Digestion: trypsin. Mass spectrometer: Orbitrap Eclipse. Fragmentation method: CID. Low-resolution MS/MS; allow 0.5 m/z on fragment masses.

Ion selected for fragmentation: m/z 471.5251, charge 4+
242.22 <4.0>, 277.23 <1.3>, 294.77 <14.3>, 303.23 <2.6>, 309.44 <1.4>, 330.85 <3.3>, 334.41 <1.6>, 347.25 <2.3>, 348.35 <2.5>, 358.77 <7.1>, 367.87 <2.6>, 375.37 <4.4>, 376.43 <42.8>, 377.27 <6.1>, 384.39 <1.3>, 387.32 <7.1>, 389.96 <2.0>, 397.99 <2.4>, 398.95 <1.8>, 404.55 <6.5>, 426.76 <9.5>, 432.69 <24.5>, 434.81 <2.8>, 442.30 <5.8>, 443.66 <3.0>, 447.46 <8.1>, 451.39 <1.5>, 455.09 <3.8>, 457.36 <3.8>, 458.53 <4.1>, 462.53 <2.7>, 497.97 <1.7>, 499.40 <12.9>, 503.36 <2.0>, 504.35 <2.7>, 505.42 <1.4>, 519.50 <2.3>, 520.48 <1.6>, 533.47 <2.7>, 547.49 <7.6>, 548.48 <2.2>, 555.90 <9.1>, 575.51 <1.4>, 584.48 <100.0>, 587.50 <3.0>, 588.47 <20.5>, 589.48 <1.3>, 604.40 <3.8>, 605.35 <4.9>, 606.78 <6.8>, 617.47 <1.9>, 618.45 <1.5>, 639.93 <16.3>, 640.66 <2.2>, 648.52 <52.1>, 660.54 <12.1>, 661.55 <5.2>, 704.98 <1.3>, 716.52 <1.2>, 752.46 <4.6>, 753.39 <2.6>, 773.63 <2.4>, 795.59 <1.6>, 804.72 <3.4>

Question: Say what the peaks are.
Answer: y9 2+ at 555.90 | y10 2+ +G at 584.48 | y11 2+ +Q at 648.52 | y11 3+ at 432.69 | b1 +[+304.2071]-A at 376.43 | b3 +VI at 588.47 | b3 2+ at 294.77 | b5 +QG at 773.63 | b2-H2O at 457.36 | a1 at 348.35 | a2 at 447.46 | y8 2+ or b7-H2O 2+ at 499.40 | b1 M+1 at 377.27 | b3 M+1 at 589.48

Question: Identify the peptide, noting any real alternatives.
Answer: [+304.2071]-AVIQGLETLRGEHR
Conf.: 99%

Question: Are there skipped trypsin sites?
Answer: Missed cleavage count: 1; located after R10.

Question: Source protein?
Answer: Kinesin light chain 2 (KLC2, Q9H0B6), residues 23 to 36.